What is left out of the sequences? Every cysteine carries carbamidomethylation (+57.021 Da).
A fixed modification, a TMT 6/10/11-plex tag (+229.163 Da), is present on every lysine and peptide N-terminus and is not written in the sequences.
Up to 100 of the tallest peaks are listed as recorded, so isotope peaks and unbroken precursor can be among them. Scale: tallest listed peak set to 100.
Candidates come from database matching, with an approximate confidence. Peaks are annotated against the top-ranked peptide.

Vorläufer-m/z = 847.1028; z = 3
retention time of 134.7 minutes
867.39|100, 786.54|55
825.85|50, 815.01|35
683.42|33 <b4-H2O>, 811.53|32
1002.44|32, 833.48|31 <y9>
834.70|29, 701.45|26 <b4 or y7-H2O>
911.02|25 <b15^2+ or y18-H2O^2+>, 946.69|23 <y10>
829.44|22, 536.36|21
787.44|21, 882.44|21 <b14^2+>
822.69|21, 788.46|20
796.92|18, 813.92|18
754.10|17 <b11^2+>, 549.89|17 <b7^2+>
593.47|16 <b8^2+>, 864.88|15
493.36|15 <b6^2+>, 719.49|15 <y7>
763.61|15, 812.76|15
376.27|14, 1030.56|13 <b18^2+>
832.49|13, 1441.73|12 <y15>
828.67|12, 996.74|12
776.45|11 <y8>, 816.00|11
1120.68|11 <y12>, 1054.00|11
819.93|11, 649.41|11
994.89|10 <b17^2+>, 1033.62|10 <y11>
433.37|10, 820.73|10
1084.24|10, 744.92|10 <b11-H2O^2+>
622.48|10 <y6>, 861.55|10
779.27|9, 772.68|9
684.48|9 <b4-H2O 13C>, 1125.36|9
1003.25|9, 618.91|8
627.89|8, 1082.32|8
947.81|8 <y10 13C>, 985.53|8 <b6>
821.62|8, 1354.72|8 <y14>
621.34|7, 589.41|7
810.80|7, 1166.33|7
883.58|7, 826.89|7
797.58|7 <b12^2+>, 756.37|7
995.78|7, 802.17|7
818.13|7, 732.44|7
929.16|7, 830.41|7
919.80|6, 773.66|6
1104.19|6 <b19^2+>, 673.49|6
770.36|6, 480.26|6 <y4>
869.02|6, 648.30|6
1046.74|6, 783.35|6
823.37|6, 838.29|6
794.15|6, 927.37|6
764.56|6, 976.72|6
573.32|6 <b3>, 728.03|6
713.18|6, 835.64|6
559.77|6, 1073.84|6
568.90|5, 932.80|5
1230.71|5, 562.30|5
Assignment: TLEQFHLSSM(+15.99)SSLGGPAAFSAR, probability 0.99
Precursor error: +5.0 ppm
Intensity explained: 29%
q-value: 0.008
Source protein: Ski oncogene (SKI, P12755)
Taxon: Homo sapiens
Observed mass: 2538.287 Da
Residues the ladder does not order: T1-E3, Q4-H6, S9-M10, S20-R22

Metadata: Source organism: Homo sapiens. Conditions of this sample: run type: fraction series; strain: Jurkat; material: cells; health: T-cell acute lymphoblastic leukemia cell line; time: 4 hours; tmt channels: vehicle (DMSO) x3, ALV1 1 µM, ALV2 1 µM; fraction: 24. Proteins were digested with trypsin. MS instrument: Orbitrap Fusion Lumos | fragmentation: CID. Fragment masses are of low resolution, good to about 0.5 m/z.